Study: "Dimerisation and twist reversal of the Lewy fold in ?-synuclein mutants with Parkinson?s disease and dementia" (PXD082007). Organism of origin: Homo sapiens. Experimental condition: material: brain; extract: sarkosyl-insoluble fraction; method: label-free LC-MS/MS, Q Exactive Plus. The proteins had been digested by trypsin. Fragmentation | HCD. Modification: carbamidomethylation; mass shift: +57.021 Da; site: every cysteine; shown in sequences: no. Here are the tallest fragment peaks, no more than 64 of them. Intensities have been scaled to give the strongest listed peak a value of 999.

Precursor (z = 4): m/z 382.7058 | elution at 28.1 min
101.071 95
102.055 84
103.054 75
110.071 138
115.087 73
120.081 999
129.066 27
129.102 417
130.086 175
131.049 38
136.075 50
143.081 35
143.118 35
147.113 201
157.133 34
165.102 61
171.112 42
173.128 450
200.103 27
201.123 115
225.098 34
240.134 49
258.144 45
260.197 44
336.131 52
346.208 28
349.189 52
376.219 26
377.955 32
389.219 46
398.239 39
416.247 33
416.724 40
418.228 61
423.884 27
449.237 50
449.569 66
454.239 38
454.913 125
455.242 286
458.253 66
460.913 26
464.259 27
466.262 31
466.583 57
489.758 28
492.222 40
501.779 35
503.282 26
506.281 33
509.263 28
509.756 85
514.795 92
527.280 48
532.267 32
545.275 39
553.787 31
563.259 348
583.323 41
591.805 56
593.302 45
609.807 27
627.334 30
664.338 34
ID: FQSHIRVQGEAQK
Confidence: 99%
Modified residues: none | Calculated monoisotopic mass: 1526.7954 Da | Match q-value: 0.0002 | Source protein: IQ motif and SEC7 domain-containing protein 2 (IQSEC2, Q5JU85) | Position in protein: 840-852 | Protein's organism: Homo sapiens
Peak annotations: imm. Q at 101.071 | imm. E at 102.055 | imm. H at 110.071 | imm. F at 120.081 | y(1)-H2O at 129.102 | y(1)-NH3 at 130.086 | y(1) at 147.113 | y(2)-NH3 at 258.144 | y(3) at 346.208 | y(10)+++ at 389.219 | y(11)+++ at 418.228 | y(8)++ at 458.253 | y(12)+++ at 460.913 | b(8)-H2O++ at 489.758 | y(9)-NH3++ at 506.281 | y(9)++ at 514.795 | b(9)++ at 527.280 | y(5) at 532.267 | y(10)++ at 583.323 | b(10)++ at 591.805